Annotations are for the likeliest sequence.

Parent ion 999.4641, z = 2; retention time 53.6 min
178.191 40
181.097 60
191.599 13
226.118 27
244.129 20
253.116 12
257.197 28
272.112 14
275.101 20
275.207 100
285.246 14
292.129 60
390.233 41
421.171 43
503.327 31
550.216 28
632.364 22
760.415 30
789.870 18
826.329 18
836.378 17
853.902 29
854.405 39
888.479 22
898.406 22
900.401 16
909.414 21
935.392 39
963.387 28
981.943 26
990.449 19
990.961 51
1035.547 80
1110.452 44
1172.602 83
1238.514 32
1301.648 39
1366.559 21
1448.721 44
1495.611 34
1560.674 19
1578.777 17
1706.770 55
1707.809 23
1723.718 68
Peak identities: [(275.207, "y2"), (390.233, "y3"), (503.327, "y4"), (632.364, "y5"), (760.415, "y6"), (888.479, "y7"), (1035.547, "y8"), (1172.602, "y9"), (1301.648, "y10"), (1448.721, "y11"), (853.902, "y13++"), (292.129, "b2"), (421.171, "b3"), (550.216, "b4"), (826.329, "b6"), (963.387, "b7"), (1110.452, "b8"), (1238.514, "b9"), (1366.559, "b10"), (1495.611, "b11"), (1723.718, "b13"), (257.197, "y2-H2O"), (909.414, "y14-NH3++"), (275.101, "b2-NH3"), (935.392, "a7"), (990.449, "precursor-H2O++"), (990.961, "precursor-NH3++"), (244.129, "internal DK"), (854.405, "y13++ 13C")]
Peptide call: YQEEFEHFQQELDKK, 0.99
Chemical formula: C90H128N22O30
Cleavages seen: 12 of 14
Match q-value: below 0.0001
Protein: Protein ERGIC-53 (LMAN1, P49257)
Protein's organism: Homo sapiens
Residues the ladder does not order: Y1-Q2

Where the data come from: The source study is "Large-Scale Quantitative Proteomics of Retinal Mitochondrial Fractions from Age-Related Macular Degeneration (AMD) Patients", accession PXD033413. Sample source (organism): Homo sapiens. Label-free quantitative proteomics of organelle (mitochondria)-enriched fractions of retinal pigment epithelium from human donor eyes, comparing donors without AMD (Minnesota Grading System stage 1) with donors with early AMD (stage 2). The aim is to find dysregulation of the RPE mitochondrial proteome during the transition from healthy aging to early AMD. Recorded for this sample: material: retinal pigment epithelium, organelle-enriched fraction; clinical group: early AMD (Minnesota Grading System stage 2). Proteins were proteolysed with trypsin. The measurements were made on Orbitrap Fusion Lumos.